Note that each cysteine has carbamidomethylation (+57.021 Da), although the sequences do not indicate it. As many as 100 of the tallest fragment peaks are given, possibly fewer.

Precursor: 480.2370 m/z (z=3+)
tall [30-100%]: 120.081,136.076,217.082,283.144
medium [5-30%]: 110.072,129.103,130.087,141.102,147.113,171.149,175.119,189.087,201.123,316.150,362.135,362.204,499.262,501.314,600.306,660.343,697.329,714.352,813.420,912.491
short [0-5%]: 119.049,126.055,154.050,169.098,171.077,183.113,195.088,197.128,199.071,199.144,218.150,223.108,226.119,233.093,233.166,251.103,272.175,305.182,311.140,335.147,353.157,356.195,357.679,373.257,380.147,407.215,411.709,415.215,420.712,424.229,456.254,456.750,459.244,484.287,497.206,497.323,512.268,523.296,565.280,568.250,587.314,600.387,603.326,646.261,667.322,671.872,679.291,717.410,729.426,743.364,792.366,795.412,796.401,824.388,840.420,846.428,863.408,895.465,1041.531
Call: FYSEVVNTHGSAK [secure, 99%]
Modified residues: none
Chemical formula: C64H95N17O21
Precursor mass error: +0.2 ppm
Share of listed intensity explained: 83%
Taxon: Solanum lycopersicum
Precursor neutral mass: 1437.689 Da
Order not shown by the fragments: F1-Y2
Peak annotations: 110.072 (H immonium), 120.081 (F immonium), 129.103 (y1-18), 130.087 (y1-17), 136.076 (Y immonium), 147.113 (y1), 171.149 (internal VV-28), 189.087 (internal SE-28), 195.088 (internal HG), 199.071 (internal SE-18), 199.144 (internal VV), 201.123 (y2-17), 217.082 (internal SE), 218.150 (y2), 223.108 (internal YS-28), 233.093 (internal YS-18), 251.103 (internal YS), 283.144 (a2), 305.182 (y3), 311.140 (b2), 316.150 (internal SEV), 335.147 (internal NTH-18), 353.157 (internal NTH), 357.679 (y7(2+)), 362.135 (internal YSE-18), 362.204 (y4), 380.147 (internal YSE), 407.215 (y8(2+)), 415.215 (internal SEVV), 456.750 (y9(2+)), 499.262 (y5), 512.268 (y10-18(2+)), 600.306 (y6), 697.329 (y7-17), 714.352 (y7), 795.412 (y8-18), 796.401 (y8-17), 813.420 (y8), 895.465 (y9-17), 912.491 (y9), 1041.531 (y10)

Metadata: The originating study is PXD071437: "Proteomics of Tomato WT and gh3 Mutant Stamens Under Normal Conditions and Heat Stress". The sample derives from Solanum lycopersicum. Conditions of this sample: strain: Micro-Tom; material: stamens from 10 mm floral buds. Proteolysis: trypsin. Measured on Q Exactive.